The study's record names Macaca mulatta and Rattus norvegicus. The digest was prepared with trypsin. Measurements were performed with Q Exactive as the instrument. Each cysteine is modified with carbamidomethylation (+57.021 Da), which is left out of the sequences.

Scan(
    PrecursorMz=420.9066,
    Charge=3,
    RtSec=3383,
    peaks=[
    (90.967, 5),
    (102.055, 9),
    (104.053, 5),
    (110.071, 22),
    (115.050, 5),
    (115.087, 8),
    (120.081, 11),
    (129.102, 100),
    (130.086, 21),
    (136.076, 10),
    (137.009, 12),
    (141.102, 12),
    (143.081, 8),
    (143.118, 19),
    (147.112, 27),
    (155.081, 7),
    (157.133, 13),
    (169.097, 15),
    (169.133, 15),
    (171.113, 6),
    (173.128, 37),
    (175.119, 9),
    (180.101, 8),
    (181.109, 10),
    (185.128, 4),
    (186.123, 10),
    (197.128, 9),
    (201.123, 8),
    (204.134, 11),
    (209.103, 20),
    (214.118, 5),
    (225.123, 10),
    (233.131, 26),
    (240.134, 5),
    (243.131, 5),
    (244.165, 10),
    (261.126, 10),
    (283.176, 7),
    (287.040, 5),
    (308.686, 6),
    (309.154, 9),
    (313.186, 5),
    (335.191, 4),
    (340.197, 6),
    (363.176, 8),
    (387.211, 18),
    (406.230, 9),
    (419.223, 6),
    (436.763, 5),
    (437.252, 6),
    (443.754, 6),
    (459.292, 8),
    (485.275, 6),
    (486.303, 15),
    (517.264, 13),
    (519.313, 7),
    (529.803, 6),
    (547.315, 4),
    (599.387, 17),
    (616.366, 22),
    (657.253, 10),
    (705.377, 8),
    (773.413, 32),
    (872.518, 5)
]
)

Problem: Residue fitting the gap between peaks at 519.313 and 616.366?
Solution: gap=97.053; residue=proline (P); residue mass=97.053

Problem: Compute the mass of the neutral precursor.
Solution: It comes to 1259.698 Da, via (m/z − 1.00728) × 3.

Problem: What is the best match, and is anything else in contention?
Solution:
1) HAPGPGKPALSTK [very strong]

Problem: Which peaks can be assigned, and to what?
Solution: 129.102: y1-H2O; 147.112: y1; 110.071: Imm-H; 616.366: y6; 130.086: y1-NH3; 209.103: b2; 181.109: a2; 363.176: b4; 519.313: y5; 308.686: y6(2+); 335.191: y3

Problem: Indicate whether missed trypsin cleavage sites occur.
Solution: No site was missed.

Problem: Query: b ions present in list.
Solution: b2 and b4.